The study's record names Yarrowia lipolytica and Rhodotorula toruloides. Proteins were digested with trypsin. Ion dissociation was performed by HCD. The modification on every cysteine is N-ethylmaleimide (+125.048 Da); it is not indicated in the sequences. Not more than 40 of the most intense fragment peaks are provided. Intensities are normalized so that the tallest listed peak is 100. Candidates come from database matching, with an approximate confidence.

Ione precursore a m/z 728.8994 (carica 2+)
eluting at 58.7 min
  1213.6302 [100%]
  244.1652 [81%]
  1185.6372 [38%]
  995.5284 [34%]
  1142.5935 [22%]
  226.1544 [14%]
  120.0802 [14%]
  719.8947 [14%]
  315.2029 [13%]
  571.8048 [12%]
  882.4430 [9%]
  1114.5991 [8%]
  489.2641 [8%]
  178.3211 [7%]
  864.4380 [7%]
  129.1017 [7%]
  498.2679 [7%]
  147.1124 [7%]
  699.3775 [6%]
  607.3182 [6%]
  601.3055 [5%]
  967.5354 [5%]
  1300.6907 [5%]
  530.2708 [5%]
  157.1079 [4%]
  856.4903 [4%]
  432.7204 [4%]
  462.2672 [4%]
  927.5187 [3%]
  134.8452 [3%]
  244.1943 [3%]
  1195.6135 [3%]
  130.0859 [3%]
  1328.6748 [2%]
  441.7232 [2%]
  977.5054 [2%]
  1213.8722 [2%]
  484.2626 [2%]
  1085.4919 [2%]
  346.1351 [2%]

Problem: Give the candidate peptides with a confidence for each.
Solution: RPFEAPPSLFAPK - confident, 99%

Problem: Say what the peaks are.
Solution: 1213.6302: b11, 244.1652: y2, 1185.6372: y11-H2O, 995.5284: b9, 1142.5935: b10, 226.1544: y2-H2O, 120.0802: imm(F), 719.8947: parent-H2O++, 315.2029: y3, 571.8048: b10++, 882.4430: b8, 1114.5991: a10, 489.2641: b9-H2O++, 864.4380: b8-H2O, 129.1017: y1-H2O, 498.2679: b9++, 147.1124: y1, 607.3182: b11++, 601.3055: b5, 967.5354: a9, 1300.6907: y12, 530.2708: b4, 856.4903: y8, 432.7204: b8-H2O++, 462.2672: y4, 927.5187: y9, 1195.6135: b11-H2O, 130.0859: y1-NH3, 441.7232: b8++, 977.5054: b9-H2O

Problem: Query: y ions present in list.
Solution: y1, y2, y3, y4, y8, y9 and y12.

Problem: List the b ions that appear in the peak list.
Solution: b4, b5, b8, b9, b10 and b11.